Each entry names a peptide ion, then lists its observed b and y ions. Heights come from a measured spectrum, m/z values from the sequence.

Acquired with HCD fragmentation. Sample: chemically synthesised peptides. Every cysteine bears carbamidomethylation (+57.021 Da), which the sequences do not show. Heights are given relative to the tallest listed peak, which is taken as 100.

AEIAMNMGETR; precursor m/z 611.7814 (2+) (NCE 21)
175.119 (4) <y1>
201.087 (60) <b2>
276.167 (14) <y2>
314.171 (53) <b3>
385.208 (41) <b4>
405.209 (6) <y3>
419.681 (4) <y7^2+>
455.199 (3) <y8^2+>
462.231 (35) <y4>
511.742 (84) <y9^2+>
516.249 (18) <b5>
576.263 (5) <y10^2+>
593.271 (23) <y5>
630.292 (8) <b6>
707.314 (63) <y6>
761.332 (9) <b7>
818.354 (2) <b8>
838.355 (74) <y7>
909.392 (100) <y8>
947.396 (2) <b9>
1022.476 (33) <y9>
1048.444 (1) <b10>

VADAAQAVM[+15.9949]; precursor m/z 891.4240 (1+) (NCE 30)
166.053 (30) <y1>
171.113 (6) <b2>
265.122 (42) <y2>
286.140 (24) <b3>
336.159 (21) <y3>
357.177 (41) <b4>
428.214 (50) <b5>
464.217 (22) <y4>
535.254 (16) <y5>
556.273 (54) <b6>
627.310 (100) <b7>
726.378 (12) <b8>

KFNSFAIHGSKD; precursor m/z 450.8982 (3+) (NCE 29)
134.045 (31) <y1>
175.090 (2) <y3^2+>
262.140 (11) <y2>
272.130 (100) <y5^2+>
276.171 (7) <b2>
312.661 (2) <b5^2+>
328.672 (13) <y6^2+>
348.179 (2) <b6^2+>
364.190 (7) <y7^2+>
390.214 (4) <b3>
406.193 (76) <y4>
437.725 (9) <y8^2+>
473.251 (13) <b8^2+>
477.246 (17) <b4>
481.241 (24) <y9^2+>
501.761 (7) <b9^2+>
538.262 (44) <y10^2+>
543.252 (94) <y5>
545.277 (15) <b10^2+>
609.325 (11) <b11^2+>
611.796 (46) <y11^2+>
624.314 (15) <b5>
656.336 (22) <y6>
695.351 (43) <b6>
727.373 (30) <y7>
808.435 (28) <b7>
874.442 (17) <y8>
961.474 (24) <y9>
1075.517 (6) <y10>

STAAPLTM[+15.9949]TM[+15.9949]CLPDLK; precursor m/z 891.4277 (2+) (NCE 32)
147.113 (20) <y1>
189.087 (15) <b2>
260.124 (82) <b3>
260.197 (59) <y2>
331.161 (33) <b4>
375.224 (7) <y3>
428.214 (7) <b5>
472.277 (100) <y4>
541.298 (3) <b6>
585.361 (11) <y5>
621.282 (7) <y10^2+>
677.824 (2) <y11^2+>
726.351 (66) <y12^2+>
745.391 (13) <y6>
761.869 (11) <y13^2+>
789.381 (3) <b8>
890.429 (2) <b9>
892.427 (28) <y7>
993.474 (20) <y8>
1140.510 (11) <y9>
1241.557 (23) <y10>
1354.641 (5) <y11>
1451.694 (33) <y12>